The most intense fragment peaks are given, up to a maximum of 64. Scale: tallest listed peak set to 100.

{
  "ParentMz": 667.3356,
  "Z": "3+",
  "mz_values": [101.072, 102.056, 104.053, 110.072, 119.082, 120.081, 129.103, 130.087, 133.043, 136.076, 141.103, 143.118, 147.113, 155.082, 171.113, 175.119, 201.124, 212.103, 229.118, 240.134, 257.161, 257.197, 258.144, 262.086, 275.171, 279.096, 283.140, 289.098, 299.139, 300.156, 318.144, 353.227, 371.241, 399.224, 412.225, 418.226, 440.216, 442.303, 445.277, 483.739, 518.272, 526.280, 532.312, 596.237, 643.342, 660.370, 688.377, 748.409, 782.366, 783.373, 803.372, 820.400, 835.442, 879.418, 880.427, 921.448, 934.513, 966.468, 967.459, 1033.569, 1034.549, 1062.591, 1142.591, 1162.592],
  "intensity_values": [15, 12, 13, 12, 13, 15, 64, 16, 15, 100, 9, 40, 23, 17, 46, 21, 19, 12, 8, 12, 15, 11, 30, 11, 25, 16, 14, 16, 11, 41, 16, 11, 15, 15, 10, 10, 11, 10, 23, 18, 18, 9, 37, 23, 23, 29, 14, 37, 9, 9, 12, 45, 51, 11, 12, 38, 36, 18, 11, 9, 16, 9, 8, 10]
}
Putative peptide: KKNPGYYDLTC(cam)QSGLQK
Chance of being right: 99%
PTMs: carbamidomethylation on C11 | Formula: C87H138N24O28S | Monoisotopic mass: 1998.9833 Da | Precursor error: +0.8 ppm | Explained intensity: 64% | Bond coverage: 11 of 16 | Source protein: Large ribosomal subunit protein uL10m (mrpl11, Q7RZ62) | Protein positions: 245-261 | Neutral mass: 1998.985 Da | Order taken from the database: P4-Y6, Y7-D8, G14-L15
Ion assignments: 136.076 immonium Y, 129.103 b2(2+), 171.113 GL internal, 820.400 y7, 143.118 GL-CO internal, 921.448 y8, 532.312 y5, 258.144 y2-NH3, 660.370 y6, 275.171 y2, 596.237 PGYYD internal, 147.113 y1, 643.342 y6-NH3, 445.277 y4, 201.124 DL-CO internal, 966.468 b8, 483.739 b8(2+), 155.082 PG internal, 318.144 PGY internal, 279.096 YD internal, 130.087 y1-NH3, 289.098 C(cam)Q internal, 133.043 immonium C(cam), 101.072 immonium Q, 371.241 b3, 257.161 y2-H2O, 688.377 b6, 803.372 y7-NH3, 212.103 NP internal, 257.197 b2, 353.227 b3-H2O, 262.086 TC(cam) internal, 1162.592 b10-H2O, 229.118 DL internal

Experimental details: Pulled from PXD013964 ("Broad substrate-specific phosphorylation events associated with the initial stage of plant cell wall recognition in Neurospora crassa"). The sample comes from Neurospora crassa. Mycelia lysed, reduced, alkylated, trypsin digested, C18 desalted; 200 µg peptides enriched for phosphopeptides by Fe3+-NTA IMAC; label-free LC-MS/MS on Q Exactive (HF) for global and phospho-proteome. Proteolysis: trypsin.